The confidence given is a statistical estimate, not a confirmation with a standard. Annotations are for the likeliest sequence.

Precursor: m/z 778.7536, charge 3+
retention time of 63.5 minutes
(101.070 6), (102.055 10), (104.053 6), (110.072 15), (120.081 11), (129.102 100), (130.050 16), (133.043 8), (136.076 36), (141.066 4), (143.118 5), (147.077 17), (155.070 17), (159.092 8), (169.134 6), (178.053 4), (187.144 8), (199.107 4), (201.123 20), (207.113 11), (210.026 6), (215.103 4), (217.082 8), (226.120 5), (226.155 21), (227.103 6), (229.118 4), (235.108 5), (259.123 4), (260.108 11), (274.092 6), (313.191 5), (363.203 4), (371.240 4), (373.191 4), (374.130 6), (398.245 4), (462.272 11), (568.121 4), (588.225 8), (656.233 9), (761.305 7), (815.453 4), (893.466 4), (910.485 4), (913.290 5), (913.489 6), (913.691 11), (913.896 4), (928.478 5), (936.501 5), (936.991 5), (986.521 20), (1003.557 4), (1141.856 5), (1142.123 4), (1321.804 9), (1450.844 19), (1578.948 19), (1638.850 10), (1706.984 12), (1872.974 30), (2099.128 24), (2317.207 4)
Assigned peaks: {"235.108": "b2", "363.203": "b3", "462.272": "b4", "1872.974": "b18", "936.991": "b18++", "986.521": "b19++", "928.478": "b18-NH3++", "207.113": "a2", "101.070": "immonium Q", "102.055": "immonium E", "120.081": "immonium F", "136.076": "immonium Y"}
Top candidate: FSKVVEATGLGPPQYVAQVTSR [0.25]; another sequence or form [0.75]
Measured neutral mass: 2333.239 Da

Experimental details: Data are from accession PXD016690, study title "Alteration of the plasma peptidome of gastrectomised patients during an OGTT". The sample derives from Homo sapiens. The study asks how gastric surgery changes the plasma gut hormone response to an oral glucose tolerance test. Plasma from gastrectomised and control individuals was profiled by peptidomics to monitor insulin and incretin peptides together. The peptides were not produced by a protease digestion step. Instrument used: Q Exactive.